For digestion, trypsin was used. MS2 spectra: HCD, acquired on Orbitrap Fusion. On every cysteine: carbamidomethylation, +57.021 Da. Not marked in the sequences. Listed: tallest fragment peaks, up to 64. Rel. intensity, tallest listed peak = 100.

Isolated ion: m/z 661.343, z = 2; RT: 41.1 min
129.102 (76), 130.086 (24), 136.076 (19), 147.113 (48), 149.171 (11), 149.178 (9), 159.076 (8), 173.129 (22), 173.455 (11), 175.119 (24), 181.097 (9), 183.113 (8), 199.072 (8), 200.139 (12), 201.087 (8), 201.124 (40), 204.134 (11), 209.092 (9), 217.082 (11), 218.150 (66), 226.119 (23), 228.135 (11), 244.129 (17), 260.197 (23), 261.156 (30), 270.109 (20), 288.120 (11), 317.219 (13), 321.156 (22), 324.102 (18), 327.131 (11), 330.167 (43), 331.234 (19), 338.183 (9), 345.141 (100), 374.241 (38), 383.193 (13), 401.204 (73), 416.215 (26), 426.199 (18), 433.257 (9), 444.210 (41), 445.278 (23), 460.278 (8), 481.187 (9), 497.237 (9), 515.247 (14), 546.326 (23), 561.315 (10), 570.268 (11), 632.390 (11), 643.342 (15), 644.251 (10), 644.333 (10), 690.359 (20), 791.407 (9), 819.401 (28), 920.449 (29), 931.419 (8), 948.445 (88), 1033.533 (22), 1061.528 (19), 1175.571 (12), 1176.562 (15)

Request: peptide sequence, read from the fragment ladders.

Precursor m/z 661.343 at 2+ works out to 1320.671 Da neutral mass.

Start at 19.018 (water plus a proton) and follow the y series from the C-terminus:
y1 147.113: +128.095 = K
y2 261.156: +114.043 = N
y3 374.241: +113.085 = L/I
What remains between the final y ion and the whole peptide (MH+)? 947.44 = an unread stretch

b series (read from the N-terminus; start 1.007, a proton):
b 433.257: +432.250 = an unread stretch
b 561.315: +128.058 = Q
b 690.359: +129.044 = E
b 819.401: +129.042 = E
b 948.445: +129.044 = E
b 1061.528: +113.083 = L/I
b 1175.571: +114.043 = N
Step from the last b ion to MH+ less water: 128.10 = K

That gives [gap 432.250]QEEELNK; these steps do not settle the rest. I and L are not distinguished.

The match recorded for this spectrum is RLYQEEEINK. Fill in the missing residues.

The gap of 432.250 is RLY, calculated 432.249.
The peptide's calculated mass is 1320.667 Da.

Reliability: 0.99
Annotated peaks: y1 (147.113), y2 (261.156), y3 (374.241), b3 (433.257), b4 (561.315), b5 (690.359), b6 (819.401), b7 (948.445), b8 (1061.528), b9 (1175.571), y1-H2O (129.102), y1-NH3 (130.086), y2-NH3 (244.129), b7-NH3 (931.419), a6 (791.407), a7 (920.449), a8 (1033.533), imm(Y) (136.076)